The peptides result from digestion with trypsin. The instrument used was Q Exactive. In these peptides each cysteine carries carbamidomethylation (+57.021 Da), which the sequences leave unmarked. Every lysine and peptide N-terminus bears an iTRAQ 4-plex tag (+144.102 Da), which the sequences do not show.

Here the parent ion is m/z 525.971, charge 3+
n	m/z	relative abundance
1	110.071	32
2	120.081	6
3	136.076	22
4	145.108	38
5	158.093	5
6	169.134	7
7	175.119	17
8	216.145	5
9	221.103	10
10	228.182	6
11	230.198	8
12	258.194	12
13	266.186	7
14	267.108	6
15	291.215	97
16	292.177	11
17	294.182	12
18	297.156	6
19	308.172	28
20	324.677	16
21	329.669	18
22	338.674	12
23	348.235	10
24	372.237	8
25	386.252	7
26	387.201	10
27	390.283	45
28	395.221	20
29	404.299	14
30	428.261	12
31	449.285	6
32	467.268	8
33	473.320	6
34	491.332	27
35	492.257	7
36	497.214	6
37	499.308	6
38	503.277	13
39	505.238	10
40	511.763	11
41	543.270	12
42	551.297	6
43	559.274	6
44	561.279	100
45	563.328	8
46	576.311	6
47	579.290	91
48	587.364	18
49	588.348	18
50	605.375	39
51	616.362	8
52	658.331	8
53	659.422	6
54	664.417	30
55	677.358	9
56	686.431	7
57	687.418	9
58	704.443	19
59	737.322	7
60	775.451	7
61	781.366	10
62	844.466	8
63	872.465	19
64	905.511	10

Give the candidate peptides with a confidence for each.
YPSSPPVVNTVK (0.99)

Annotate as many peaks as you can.
mz,ion
136.076,immonium Y
145.108,tag ion
291.215,y1
294.182,y4-H2O^2
308.172,b1
390.283,y2
473.320,y3-H2O
491.332,y3
492.257,b3
499.308,y8^2
551.297,a4
561.279,b4-H2O
579.290,b4
587.364,y4-H2O
588.348,y4-NH3
605.375,y4
658.331,b5-H2O
686.431,y5-H2O
687.418,y5-NH3
704.443,y5
844.466,a7
872.465,b7